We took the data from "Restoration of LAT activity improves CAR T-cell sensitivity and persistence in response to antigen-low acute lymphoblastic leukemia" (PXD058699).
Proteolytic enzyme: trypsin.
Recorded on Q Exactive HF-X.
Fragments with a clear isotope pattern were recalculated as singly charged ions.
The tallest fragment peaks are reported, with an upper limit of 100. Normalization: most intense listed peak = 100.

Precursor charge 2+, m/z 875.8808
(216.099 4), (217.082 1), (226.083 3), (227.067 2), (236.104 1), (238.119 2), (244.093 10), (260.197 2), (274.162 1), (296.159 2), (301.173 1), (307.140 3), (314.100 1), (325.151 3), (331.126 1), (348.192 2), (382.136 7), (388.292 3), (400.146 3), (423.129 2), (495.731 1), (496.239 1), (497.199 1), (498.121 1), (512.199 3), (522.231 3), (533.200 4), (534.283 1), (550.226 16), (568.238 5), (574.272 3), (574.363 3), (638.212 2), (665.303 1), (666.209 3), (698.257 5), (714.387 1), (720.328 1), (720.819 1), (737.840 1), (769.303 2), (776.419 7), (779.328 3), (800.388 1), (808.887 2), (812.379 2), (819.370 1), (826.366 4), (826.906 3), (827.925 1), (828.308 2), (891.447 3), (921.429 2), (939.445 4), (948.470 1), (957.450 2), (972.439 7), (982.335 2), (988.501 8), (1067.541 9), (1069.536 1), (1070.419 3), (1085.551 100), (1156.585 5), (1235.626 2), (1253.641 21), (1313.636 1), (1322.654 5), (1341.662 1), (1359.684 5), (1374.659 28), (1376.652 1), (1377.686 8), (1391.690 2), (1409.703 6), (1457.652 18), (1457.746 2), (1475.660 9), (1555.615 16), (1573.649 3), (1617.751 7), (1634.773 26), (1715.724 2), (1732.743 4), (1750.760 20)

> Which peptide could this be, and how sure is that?
- NESS[+79.9663]PAPPDSDADKLK (99%)

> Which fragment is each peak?
- 216.099: a2
- 217.082: int. ES
- 226.083: b2-H2O
- 227.067: b2-NH3
- 244.093: b2
- 260.197: y2
- 314.100: b3-NH3
- 331.126: b3
- 388.292: y3
- 400.146: b4-H3PO4
- 423.129: int. SS[+79.9663]PA
- 497.199: b5-H3PO4
- 498.121: b4
- 512.199: int. PPDSD
- 568.238: b6-H3PO4
- 574.363: y5
- 666.209: b6
- 776.419: y7
- 826.906: p-H3PO4++
- 891.447: y8
- 988.501: y9
- 1067.541: y10-H2O
- 1085.551: y10
- 1156.585: y11
- 1235.626: y12-H2O
- 1253.641: y12
- 1322.654: y13-H3PO4
- 1409.703: y14-H3PO4
- 1750.760: p

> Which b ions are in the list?
b2, b3, b4 and b6.

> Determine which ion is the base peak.
m/z 1085.551, ion y10, the last 10 residues (PPDSDADKLK), charge 1+.